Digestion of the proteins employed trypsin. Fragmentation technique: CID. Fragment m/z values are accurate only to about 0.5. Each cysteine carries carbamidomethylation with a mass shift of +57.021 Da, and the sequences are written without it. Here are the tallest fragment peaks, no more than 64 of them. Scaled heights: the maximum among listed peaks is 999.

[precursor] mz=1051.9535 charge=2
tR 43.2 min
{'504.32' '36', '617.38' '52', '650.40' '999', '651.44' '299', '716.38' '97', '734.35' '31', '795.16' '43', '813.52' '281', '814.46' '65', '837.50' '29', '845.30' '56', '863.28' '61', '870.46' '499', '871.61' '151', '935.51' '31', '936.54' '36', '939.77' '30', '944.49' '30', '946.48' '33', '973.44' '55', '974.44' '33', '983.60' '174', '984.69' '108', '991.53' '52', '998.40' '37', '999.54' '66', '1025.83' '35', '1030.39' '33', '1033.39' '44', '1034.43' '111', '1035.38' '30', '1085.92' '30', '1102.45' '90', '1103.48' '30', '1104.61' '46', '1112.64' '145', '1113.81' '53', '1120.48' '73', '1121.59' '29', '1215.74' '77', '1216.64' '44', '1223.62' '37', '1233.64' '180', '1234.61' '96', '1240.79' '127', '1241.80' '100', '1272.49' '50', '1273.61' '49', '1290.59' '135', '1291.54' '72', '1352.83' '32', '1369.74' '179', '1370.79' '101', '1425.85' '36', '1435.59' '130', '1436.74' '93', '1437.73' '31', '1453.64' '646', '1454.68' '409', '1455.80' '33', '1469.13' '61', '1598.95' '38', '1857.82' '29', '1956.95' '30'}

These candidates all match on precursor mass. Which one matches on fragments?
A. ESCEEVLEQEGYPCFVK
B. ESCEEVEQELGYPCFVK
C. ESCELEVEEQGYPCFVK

The answer is B.

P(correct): 99%
Labelled peaks: b5-H2O at 617.38, y5 at 650.40, y5 iso1 at 651.44, b6-H2O at 716.38, b6 at 734.35, y6 at 813.52, y6 iso1 at 814.46, b7-H2O at 845.30, b7 at 863.28, y7 at 870.46, y7 iso1 at 871.61, b8-H2O at 973.44, y8 at 983.60, y8 iso1 at 984.69, b8 at 991.53, b9-H2O at 1102.45, y9 at 1112.64, y9 iso1 at 1113.81, b9 at 1120.48, b9 iso1 at 1121.59, y10-NH3 at 1223.62, b10 at 1233.64, b10 iso1 at 1234.61, y10 at 1240.79, y10 iso1 at 1241.80, b11 at 1290.59, b11 iso1 at 1291.54, y11 at 1369.74, y11 iso1 at 1370.79, b12-H2O at 1435.59, b12-H2O iso1 at 1436.74, b12 at 1453.64, b12 iso1 at 1454.68, b15 at 1857.82